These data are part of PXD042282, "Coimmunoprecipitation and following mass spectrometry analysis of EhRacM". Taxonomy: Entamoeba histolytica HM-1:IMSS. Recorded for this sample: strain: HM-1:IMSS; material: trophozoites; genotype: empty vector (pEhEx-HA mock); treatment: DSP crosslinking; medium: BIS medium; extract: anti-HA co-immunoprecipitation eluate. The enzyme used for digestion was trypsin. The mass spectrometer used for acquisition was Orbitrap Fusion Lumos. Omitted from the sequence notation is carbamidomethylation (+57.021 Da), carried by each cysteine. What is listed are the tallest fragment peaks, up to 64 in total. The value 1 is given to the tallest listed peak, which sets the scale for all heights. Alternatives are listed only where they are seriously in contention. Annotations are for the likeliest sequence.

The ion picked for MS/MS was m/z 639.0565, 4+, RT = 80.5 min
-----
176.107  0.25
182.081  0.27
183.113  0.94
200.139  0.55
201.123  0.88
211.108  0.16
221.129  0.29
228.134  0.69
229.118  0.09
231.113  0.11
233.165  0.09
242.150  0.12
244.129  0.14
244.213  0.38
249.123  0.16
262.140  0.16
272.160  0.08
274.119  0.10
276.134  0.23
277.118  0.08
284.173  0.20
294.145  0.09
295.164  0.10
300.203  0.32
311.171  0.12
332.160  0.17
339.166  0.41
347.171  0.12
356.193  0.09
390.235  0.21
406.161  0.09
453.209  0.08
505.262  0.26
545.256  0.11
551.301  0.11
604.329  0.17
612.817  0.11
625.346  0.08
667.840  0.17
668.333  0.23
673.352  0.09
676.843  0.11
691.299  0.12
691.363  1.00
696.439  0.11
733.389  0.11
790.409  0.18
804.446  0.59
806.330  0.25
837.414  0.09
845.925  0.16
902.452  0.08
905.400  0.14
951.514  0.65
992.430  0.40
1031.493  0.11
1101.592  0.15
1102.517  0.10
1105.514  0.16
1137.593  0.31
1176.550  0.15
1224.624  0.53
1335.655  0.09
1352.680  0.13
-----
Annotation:
200.14 a2
211.11 b2-NH3
228.13 b2
272.16 internal-ALS
284.17 y2
347.17 internal-AFQ
625.35 b5
691.30 y5
806.33 y6
902.45 b7
905.40 y7
992.43 y8
1031.49 b8
1105.51 y9
1176.55 y10
Best candidate: NIIHFYNEAFQALSVDYEDHK
ID confidence: 99%
Formula: C117H165N29O36
Share of listed intensity explained: 22%
Bond coverage: 11 of 20
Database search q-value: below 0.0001
Protein's organism: Entamoeba histolytica
Measured neutral mass: 2552.197 Da
Order not shown by the fragments: N1-I2, I3-F5, Y6-N7, A9-Q11, Y17-D19, H20-K21